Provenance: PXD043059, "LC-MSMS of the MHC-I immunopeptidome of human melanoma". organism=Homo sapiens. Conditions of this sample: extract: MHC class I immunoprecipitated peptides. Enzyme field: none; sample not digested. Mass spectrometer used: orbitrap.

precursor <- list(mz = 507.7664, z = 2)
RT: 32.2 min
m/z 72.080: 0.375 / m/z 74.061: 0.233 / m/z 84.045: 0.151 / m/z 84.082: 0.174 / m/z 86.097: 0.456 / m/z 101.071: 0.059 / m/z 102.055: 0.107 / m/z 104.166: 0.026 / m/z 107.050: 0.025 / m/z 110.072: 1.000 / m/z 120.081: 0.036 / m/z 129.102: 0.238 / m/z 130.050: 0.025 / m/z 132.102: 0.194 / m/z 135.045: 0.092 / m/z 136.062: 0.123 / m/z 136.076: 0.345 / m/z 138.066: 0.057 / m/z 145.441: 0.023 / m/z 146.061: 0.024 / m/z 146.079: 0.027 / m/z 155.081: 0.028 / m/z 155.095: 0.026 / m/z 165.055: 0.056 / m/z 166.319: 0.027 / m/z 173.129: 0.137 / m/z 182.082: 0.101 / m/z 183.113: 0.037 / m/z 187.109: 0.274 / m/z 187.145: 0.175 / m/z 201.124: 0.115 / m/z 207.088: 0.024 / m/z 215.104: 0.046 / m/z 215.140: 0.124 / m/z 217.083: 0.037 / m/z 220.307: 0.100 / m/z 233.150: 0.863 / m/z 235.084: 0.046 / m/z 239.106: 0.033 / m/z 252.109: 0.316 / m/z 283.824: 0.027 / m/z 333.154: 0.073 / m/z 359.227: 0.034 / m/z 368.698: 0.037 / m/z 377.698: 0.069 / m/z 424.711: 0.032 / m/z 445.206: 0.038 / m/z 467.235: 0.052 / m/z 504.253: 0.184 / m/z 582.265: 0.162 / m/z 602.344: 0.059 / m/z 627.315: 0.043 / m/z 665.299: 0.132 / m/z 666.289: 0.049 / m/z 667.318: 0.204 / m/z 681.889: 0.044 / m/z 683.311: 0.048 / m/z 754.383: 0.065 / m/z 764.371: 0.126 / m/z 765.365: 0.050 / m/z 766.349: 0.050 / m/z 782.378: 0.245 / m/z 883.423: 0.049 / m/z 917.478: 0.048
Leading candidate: HNSKDTVTI
Chance of being right: 99%
Mods: none
Elemental formula: C42H71N13O16
Calculated mass: 1013.5142 Da
Error: +4.0 ppm
Intensity explained: 62%
Cleavages seen: 6 of 8
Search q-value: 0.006
Measured neutral mass: 1013.518 Da
Annotation:
72.080: Imm-V
74.061: Imm-T
84.082: Imm-K-17
86.097: Imm-L/I
110.072: Imm-H
132.102: y1
173.129: internal-TV-28
183.113: internal-TV-18
201.124: internal-TV
215.140: y2-18
217.083: internal-DT
233.150: y2
235.084: b2-17
252.109: b2
333.154: b6-18^2
445.206: internal-NSKD
467.235: b4
582.265: b5
665.299: b6-18
666.289: b6-17
683.311: b6
754.383: a7
764.371: b7-18
782.378: b7
883.423: b8